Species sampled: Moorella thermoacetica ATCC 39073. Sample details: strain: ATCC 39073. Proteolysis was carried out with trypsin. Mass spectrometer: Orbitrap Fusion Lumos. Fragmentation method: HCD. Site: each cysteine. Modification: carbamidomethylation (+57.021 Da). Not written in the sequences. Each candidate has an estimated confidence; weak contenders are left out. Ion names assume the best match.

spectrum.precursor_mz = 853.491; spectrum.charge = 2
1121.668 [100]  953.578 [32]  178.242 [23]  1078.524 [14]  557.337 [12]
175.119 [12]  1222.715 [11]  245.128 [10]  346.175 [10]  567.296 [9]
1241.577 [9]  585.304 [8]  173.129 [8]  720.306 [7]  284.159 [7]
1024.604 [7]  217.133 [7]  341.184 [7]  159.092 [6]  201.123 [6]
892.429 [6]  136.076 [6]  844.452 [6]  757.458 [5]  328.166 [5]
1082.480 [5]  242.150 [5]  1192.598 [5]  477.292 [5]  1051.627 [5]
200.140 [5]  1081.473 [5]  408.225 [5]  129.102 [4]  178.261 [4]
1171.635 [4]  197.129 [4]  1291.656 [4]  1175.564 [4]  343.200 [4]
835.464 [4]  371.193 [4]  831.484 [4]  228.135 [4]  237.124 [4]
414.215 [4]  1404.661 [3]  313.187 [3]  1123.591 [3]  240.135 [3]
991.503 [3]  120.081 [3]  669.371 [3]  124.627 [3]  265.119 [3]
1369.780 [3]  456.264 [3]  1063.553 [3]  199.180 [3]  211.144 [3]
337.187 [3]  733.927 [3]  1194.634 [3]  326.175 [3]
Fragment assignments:
175.119 → y1 +R
557.337 → y5
757.458 → y7 +SI
953.578 → y9 +PV
477.292 → y9 2+
1121.668 → y11 +PA
1222.715 → y12 +T
1369.780 → y13 +F
733.927 → y14 2+ +P
240.135 → b2 +[Gln->pyro-Glu]-QK
337.187 → b3 +P
585.304 → b5 +FT
567.296 → b5-H2O
173.129 → internal SI-CO
197.129 → internal PV
201.123 → internal SI
211.144 → internal IP
217.133 → internal PF-CO
245.128 → internal PF
284.159 → internal PVS
328.166 → internal PFT-H2O
346.175 → internal PFT
120.081 → immonium F
Candidates, best first:
- [Gln->pyro-Glu]-QKPFTPAPVSIPLTAR (very likely)
Formula: C80H128N20O21
Monoisotopic mass: 1704.9563 Da
Intensity explained: 56%
Backbone bonds with an ion: 8 of 15
Protein's organism: Moorella thermoacetica
Stretches of unproven order: Q1-K2, P6-A7, P8-V9, S10-I11, P12-A15